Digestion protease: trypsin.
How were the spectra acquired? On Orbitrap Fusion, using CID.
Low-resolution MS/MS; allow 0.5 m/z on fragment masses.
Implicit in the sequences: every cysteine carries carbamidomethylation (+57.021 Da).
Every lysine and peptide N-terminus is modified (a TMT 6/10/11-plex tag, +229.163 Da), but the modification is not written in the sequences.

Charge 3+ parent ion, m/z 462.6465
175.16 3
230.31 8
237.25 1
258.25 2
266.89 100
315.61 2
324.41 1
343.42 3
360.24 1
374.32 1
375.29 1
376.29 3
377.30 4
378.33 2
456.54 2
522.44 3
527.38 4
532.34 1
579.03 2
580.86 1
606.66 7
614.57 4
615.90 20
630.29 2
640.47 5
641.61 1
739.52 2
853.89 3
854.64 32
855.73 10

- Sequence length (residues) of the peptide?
  Residue count: 8.

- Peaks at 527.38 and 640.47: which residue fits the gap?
  The observed gap, 113.09, agrees with the residue mass of leucine or isoleucine (L/I), 113.08.

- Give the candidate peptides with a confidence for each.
  ILAIVDKR (secure)

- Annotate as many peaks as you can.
  * 175.16 = y1+
* 266.89 = y2++
* 343.42 = b1+
* 522.44 = y7++
* 527.38 = b3+
* 606.66 = b7++
* 640.47 = b4+
* 641.61 = b4+ 13C
* 854.64 = b6+
* 855.73 = b6+ 13C